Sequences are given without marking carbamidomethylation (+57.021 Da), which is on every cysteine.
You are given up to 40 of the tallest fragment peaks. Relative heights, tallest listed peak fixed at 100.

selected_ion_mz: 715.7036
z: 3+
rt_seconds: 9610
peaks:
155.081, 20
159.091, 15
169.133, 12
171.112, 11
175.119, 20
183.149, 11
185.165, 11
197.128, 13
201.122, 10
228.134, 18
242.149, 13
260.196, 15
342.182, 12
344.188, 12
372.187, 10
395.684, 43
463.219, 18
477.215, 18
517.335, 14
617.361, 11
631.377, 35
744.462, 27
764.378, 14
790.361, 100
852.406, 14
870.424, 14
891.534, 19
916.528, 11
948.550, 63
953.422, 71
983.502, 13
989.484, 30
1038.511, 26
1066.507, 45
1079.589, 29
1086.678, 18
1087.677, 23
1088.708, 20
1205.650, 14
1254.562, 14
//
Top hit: RHFFSDYLMGFINSGILK
Confidence in the match: 0.99
Modified residues: none
Calculated mass: 2144.0877 Da
Mass error: +0.6 ppm
Intensity explained: 62%
Backbone bonds with an ion: 9 of 17
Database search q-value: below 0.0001
Source protein: Lymphocyte antigen 6H (Ly6h, Q9WUC3)
Residues: 81-98
Protein's organism: Mus musculus
Precursor neutral mass: 2144.089 Da
Fragment matches: 171.112: int GI, 228.134: int IN, 260.196: y2, 372.187: int INSG, 395.684: b6^2, 477.215: b7^2, 517.335: y5, 631.377: y6, 744.462: y7, 790.361: b6, 891.534: y8, 948.550: y9, 953.422: b7, 1038.511: a8, 1066.507: b8, 1079.589: y10, 1254.562: b10

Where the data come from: Sample source (organism): Mus musculus. Recorded for this sample: genotype: wild type. Digestion was done with trypsin. Acquisition: HCD on Q Exactive Plus.